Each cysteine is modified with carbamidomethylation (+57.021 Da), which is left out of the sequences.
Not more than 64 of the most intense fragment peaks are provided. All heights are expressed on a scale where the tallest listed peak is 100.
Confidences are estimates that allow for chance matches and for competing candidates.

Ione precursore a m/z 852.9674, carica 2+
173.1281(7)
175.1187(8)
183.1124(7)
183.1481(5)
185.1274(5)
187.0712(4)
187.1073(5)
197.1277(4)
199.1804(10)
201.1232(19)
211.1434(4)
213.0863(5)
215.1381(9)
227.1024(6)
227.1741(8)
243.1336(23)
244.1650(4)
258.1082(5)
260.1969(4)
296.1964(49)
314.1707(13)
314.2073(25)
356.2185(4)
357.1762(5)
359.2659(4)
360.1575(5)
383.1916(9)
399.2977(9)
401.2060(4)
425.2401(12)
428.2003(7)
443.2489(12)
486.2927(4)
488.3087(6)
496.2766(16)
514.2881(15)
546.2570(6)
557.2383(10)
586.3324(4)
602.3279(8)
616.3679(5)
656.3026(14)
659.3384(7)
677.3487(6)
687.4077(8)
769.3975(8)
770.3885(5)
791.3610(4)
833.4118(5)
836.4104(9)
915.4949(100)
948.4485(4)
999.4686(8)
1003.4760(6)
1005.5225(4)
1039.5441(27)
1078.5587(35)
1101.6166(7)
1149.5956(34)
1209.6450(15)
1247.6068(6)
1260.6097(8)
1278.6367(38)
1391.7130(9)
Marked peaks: y2 +LK at 260.1969 | y3 +V at 359.2659 | y4 +E at 488.3087 | y5 +Q at 616.3679 | y6 +A at 687.4077 | y8 +PM at 915.4949 | y9 +Y at 1078.5587 | y10 +A at 1149.5956 | y11 +E at 1278.6367 | y12 +I at 1391.7130 | b2 +IS at 201.1232 | b3 +L at 314.2073 | b2-H2O at 183.1124 | b3-H2O at 296.1964 | a2 at 173.1281 | internal LI-CO at 199.1804 | internal IE-CO at 215.1381 | internal LI at 227.1741 | internal IE at 243.1336 | internal QE at 258.1082 | internal IEA at 314.1707 | internal LIE at 356.2185 | internal QEV at 357.1762 | internal SLIE at 443.2489 | internal PMAQE at 557.2383 | internal PMAQEV at 656.3026
Putative peptide: ISLIEAYPMAQEVLK
How sure: 99%
Next best: none found
Modified residues: none
Matched intensity: 62%
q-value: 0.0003
Source protein: DNA-directed DNA polymerase (dpbF, O67416)
Residues: 158-172

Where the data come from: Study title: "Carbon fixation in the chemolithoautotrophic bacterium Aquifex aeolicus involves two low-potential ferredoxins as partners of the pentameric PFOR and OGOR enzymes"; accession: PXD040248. The origin of the sample is Aquifex aeolicus. Experimental condition: strain: VF5; material: cells; medium: SME mineral medium with thiosulfate under H2/CO2; time: late exponential phase; extract: total protein extract (5% SDS), S-Trap digestion. Peptides were produced with trypsin as the protease. Fragmentation: HCD; instrument: Q Exactive.